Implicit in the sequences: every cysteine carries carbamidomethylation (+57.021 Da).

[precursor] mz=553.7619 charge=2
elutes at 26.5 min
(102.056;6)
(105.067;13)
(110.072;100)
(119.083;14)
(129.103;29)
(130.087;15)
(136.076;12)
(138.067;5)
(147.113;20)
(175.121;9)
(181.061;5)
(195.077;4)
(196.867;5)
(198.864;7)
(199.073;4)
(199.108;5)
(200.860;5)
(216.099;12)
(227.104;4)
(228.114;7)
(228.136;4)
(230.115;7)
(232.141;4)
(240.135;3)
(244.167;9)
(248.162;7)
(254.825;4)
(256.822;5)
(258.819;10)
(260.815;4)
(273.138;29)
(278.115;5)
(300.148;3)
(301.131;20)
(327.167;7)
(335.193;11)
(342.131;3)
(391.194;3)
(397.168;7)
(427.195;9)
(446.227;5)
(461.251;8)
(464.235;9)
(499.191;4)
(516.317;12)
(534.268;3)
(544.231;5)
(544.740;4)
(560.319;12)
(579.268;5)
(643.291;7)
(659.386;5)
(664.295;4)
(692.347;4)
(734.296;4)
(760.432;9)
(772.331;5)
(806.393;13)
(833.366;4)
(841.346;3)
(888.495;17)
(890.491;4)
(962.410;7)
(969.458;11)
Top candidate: HYNLDESTK
Conf.: very high
Other candidates: none
Modifications: none | Calculated monoisotopic mass: 1105.5040 Da | Precursor error: +4.7 ppm | Backbone bonds with an ion: 8 of 8 | Source protein: Alpha-1,3/1,6-mannosyltransferase ALG2 (ALG2, Q59LF2) | Residues: 406-414 | Taxon: Candida albicans
Fragment assignments:
(102.056;6) immonium E
(105.067;13) unassigned
(110.072;100) immonium H
(119.083;14) unassigned
(129.103;29) y1-H2O+
(130.087;15) y1-NH3+
(136.076;12) immonium Y
(138.067;5) unassigned
(147.113;20) y1+
(175.121;9) unassigned
(181.061;5) unassigned
(195.077;4) unassigned
(196.867;5) unassigned
(198.864;7) unassigned
(199.073;4) unassigned
(199.108;5) unassigned
(200.860;5) unassigned
(216.099;12) unassigned
(227.104;4) unassigned
(228.114;7) unassigned
(228.136;4) int NL
(230.115;7) unassigned
(232.141;4) unassigned
(240.135;3) unassigned
(244.167;9) unassigned
(248.162;7) y2+
(254.825;4) unassigned
(256.822;5) unassigned
(258.819;10) unassigned
(260.815;4) unassigned
(273.138;29) a2+
(278.115;5) int YN
(300.148;3) unassigned
(301.131;20) b2+
(327.167;7) unassigned
(335.193;11) y3+
(342.131;3) unassigned
(391.194;3) unassigned
(397.168;7) b3-H2O+
(427.195;9) unassigned
(446.227;5) y4-H2O+
(461.251;8) unassigned
(464.235;9) y4+
(499.191;4) unassigned
(516.317;12) unassigned
(534.268;3) unassigned
(544.231;5) unassigned
(544.740;4) unassigned
(560.319;12) unassigned
(579.268;5) y5+
(643.291;7) b5+
(659.386;5) unassigned
(664.295;4) unassigned
(692.347;4) y6+
(734.296;4) unassigned
(760.432;9) unassigned
(772.331;5) b6+
(806.393;13) y7+
(833.366;4) unassigned
(841.346;3) b7-H2O+
(888.495;17) unassigned
(890.491;4) unassigned
(962.410;7) unassigned
(969.458;11) y8+
Likely co-fragmented peptide: SQGATVVTGGAR, charge 2, m/z 552.30; its peaks: y1+ 175.12, b2+ 216.10, y5+ 461.25, y6+ 560.32, y7+ 659.39, y8+ 760.43, y10+ 888.50

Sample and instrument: The sample originates from Candida albicans. Experimental condition: material: isolated mitochondria; extract: FASP trypsin digest. Proteolysis was carried out with trypsin. Recorded with HCD fragmentation (instrument: LTQ Orbitrap Elite).